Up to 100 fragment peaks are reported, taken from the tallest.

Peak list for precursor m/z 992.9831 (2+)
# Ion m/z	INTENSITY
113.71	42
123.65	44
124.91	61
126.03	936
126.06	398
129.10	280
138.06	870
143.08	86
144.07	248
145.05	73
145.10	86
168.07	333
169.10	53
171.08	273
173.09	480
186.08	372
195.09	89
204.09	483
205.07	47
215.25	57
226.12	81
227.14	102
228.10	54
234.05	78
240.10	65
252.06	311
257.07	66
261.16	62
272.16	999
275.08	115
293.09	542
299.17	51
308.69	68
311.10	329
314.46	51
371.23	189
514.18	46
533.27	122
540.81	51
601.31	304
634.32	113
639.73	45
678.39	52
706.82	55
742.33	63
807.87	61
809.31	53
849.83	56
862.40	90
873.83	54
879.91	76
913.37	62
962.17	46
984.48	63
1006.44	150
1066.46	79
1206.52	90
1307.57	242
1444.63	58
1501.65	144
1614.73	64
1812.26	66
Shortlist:
1) TAVVIGHTAEGC(+57.02)QQGNTNK | 0.99
Modified residues: carbamidomethylation on C12
Chemical formula: C80H133N27O30S
Precursor mass error: +4.2 ppm
Matched intensity: 29%
Backbone bonds with an ion: 10 of 18
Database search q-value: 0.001
Observed mass: 1983.952 Da
Stretches of unproven order: T1-A2, A9-E10, G11-Q14, G15-T17, N18-K19
Interpreted peaks:
ion	m/z
y1-18	129.10
a2	145.10
b2	173.09
y2	261.16
b3	272.16
b4	371.23
y5	533.27
b7	678.39
y14-18^2	742.33
y15^2	807.87
y9	1006.44
y11	1206.52
y12	1307.57
y13	1444.63
y14	1501.65
y15	1614.73

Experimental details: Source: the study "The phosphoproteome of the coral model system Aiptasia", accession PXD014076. Species: Exaiptasia diaphana. The sample: material: whole anemones; extract: TiO2 phosphopeptide enrichment after high pH fractionation. The proteins underwent trypsin digestion. These are deconvoluted peaks, so an ion of higher charge, the precursor included, can appear at its 1+ m/z.